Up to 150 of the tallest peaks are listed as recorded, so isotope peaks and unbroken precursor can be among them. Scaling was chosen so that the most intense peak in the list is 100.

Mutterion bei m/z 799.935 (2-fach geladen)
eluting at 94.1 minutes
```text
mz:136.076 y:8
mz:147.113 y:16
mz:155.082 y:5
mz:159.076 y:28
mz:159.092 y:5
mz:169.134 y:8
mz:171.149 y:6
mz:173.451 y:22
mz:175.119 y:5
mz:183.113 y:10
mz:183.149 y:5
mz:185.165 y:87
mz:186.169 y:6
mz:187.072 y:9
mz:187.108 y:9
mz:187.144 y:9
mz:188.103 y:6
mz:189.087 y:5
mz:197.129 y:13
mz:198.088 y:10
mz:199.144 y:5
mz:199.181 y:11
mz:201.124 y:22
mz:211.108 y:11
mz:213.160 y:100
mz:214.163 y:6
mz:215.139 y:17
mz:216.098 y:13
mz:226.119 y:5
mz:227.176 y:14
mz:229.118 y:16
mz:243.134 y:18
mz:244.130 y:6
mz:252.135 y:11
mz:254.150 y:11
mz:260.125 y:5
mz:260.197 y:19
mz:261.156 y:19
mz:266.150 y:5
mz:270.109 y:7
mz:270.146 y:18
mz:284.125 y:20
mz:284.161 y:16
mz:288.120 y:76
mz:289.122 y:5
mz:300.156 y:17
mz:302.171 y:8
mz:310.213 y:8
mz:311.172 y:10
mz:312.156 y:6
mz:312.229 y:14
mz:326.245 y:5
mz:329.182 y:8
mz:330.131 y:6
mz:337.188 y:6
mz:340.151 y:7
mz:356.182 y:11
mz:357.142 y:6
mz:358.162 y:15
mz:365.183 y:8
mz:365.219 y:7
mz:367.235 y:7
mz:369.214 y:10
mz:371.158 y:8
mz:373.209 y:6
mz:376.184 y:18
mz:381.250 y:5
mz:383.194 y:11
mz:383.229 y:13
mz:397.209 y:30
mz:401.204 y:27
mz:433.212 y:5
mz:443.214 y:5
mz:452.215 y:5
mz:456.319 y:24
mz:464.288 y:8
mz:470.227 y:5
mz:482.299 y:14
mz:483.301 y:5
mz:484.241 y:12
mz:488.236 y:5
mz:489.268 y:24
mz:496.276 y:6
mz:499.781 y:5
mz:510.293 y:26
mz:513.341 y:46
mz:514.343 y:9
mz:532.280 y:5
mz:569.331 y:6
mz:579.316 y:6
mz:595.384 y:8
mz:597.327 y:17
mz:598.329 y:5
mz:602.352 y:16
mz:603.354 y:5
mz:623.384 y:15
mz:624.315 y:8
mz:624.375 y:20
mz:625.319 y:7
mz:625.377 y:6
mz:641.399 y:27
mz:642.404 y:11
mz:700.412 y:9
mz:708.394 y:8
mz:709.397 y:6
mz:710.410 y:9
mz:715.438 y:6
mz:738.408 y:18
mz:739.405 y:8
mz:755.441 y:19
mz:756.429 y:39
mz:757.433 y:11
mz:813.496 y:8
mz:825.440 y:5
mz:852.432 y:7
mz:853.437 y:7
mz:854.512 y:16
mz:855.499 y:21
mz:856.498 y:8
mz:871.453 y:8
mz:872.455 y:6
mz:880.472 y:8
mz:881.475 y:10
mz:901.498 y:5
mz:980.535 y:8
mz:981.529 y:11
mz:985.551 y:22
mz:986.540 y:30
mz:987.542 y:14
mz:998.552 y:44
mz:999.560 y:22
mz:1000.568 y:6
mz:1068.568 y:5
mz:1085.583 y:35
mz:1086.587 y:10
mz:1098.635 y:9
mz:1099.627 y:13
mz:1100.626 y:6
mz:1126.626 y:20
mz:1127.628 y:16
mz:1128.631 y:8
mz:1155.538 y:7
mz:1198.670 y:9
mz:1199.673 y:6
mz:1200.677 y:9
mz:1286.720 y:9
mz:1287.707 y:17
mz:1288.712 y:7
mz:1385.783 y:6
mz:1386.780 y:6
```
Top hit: TGELLSPGEIIIDNK (confidence 0.99)
Modified residues: none; Formula: C70H119N17O25; Calculated monoisotopic mass: 1597.8563 Da; Intensity explained: 28%; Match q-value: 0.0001; Species: Fusobacterium nucleatum; Observed mass: 1597.855 Da
Labelled peaks: 147.113 is y1 | 159.076 is b2 | 244.130 is y2-NH3 | 260.125 is a3 | 261.156 is y2 | 270.109 is b3-H2O | 284.125 is internal-PGE | 288.120 is b3 | 289.122 is b3 M+1 | 300.156 is internal-GEL | 371.158 is internal-SPGE | 373.209 is a4 | 376.184 is y3 | 383.194 is b4-H2O | 397.209 is internal-PGEI | 401.204 is b4 | 489.268 is y4 | 496.276 is b5-H2O | 499.781 is y9++ | 510.293 is internal-PGEII | 602.352 is y5 | 603.354 is y5 M+1 | 715.438 is y6 | 901.498 is y8 | 980.535 is y9-H2O | 981.529 is y9-NH3 | 998.552 is y9 | 999.560 is y9 M+1 | 1000.568 is y9 M+2 | 1068.568 is y10-NH3 | 1085.583 is y10 | 1086.587 is y10 M+1 | 1198.670 is y11 | 1199.673 is y11 M+1
Looks chimeric with: LVVSTIMVNQGPVLK/2 at m/z 799.47, with 213.160 is b2 | 260.197 is y2 | 312.229 is b3 | 456.319 is y4 | 513.341 is y5 | 641.399 is y6 | 755.441 is y7 | 854.512 is y8 | 985.551 is y9 | 1098.635 is y10 | 1286.720 is y12 | 1385.783 is y13

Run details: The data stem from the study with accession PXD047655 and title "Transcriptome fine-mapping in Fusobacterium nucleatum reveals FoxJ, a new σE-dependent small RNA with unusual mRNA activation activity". Sample organism: Fusobacterium nucleatum subsp. nucleatum ATCC 23726. The sample: strain: ATCC 23726; material: cells; genome: NZ_CP028109.1. Cleavage enzyme: trypsin. Mass spectrometer Orbitrap Fusion, fragmentation HCD.